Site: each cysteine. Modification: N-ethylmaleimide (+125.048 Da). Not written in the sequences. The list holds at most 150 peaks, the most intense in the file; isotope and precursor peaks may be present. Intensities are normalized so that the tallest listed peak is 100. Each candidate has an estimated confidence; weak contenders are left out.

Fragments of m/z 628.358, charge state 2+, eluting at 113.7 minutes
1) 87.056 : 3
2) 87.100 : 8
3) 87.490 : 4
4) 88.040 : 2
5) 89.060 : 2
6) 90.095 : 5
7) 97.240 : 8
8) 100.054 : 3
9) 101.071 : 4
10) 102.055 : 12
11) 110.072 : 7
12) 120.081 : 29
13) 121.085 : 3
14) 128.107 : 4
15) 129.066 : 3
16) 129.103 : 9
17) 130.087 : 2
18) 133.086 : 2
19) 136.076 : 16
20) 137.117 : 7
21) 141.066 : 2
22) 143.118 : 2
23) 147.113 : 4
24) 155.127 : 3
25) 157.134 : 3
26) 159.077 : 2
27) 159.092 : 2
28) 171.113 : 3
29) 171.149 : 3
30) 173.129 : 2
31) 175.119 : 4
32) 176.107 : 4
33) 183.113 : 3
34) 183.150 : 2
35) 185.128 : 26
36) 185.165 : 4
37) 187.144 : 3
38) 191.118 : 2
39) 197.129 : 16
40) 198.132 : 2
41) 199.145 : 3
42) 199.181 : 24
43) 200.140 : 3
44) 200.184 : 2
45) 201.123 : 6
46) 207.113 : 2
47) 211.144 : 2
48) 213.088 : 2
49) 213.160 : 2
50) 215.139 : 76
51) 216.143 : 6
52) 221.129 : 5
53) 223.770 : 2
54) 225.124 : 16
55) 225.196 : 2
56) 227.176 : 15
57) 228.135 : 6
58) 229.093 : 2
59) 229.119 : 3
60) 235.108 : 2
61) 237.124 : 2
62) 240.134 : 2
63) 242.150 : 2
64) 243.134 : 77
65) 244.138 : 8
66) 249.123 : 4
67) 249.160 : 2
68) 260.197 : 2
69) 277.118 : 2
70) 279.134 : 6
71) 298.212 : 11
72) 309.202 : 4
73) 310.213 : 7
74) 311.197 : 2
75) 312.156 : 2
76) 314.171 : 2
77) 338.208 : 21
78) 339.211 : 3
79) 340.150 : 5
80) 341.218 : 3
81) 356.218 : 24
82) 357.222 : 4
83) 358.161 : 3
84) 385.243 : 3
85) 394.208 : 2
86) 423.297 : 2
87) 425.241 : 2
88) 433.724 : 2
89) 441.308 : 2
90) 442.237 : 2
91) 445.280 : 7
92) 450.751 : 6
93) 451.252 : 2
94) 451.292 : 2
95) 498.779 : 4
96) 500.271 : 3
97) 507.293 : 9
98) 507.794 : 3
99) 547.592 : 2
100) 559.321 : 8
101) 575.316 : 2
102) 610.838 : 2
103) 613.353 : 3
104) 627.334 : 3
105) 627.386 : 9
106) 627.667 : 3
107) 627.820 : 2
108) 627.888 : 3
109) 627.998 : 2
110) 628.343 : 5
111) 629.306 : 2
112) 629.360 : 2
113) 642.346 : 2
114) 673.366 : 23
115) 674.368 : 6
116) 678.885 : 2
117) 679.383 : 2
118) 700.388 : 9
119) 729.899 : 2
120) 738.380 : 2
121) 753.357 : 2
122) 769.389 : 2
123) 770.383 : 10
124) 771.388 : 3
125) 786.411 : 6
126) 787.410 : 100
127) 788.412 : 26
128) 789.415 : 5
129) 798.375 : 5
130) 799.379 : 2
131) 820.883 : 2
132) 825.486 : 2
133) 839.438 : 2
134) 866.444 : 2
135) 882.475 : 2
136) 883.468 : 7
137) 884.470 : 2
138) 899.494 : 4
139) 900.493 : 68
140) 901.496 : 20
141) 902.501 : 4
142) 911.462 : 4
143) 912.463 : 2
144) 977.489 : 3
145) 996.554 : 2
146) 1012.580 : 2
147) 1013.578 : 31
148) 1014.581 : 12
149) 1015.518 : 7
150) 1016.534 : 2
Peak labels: imm(N) at 87.06 | a1 at 102.06 | imm(F) at 120.08 | imm(F)+i at 121.09 | y1 at 185.13 | internal-LL-CO at 199.18 | internal-LN-CO at 200.14 | internal-LL-CO+i at 200.18 | a2 at 215.14 | a2+i at 216.14 | b2-H2O at 225.12 | internal-LL at 227.18 | internal-LN at 228.14 | internal-NN at 229.09 | b2 at 243.13 | b2+i at 244.14 | y2 at 298.21 | b3-H2O at 338.21 | b3-H2O+i at 339.21 | internal-LLN at 341.22 | b3 at 356.22 | b3+i at 357.22 | y6²⁺ at 394.21 | y7-NH3²⁺ at 442.24 | y3 at 445.28 | y7²⁺ at 450.75 | y7²⁺+i at 451.25 | b4-H2O at 451.29 | y8-NH3²⁺ at 498.78 | y8²⁺ at 507.29 | y8²⁺+i at 507.79 | y4 at 559.32 | y5 at 673.37 | y5+i at 674.37 | y6-NH3 at 770.38 | y6-NH3+i at 771.39 | y6 at 787.41 | y6+i at 788.41 | y6+2i at 789.42 | y7-NH3 at 883.47 | y7-NH3+i at 884.47 | y7 at 900.49 | y7+i at 901.50 | y7+2i at 902.50 | y8-NH3 at 996.55 | y8 at 1013.58 | y8+i at 1014.58
Shortlist:
1. ELLLNNNFLR[Label:13C(6)15N(4)] 99%
Modified residues: a heavy SILAC label on R10 | Elemental formula: C50[13C]6H92N12[15N]4O16 | Bond coverage: 8 of 9 | From protein: poly(A)-specific ribonuclease (twin, Q8IMX1) | Order not fixed by the main ion series: E1-L2

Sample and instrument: The sample was prepared from Drosophila melanogaster. Sample conditions: strain: S2R+; material: cells; silac mix: Hakai knockdown (heavy) vs lacZ control knockdown (light), forward. Protease used: trypsin. For these measurements the instrument was Q Exactive Plus and fragmentation was done by HCD.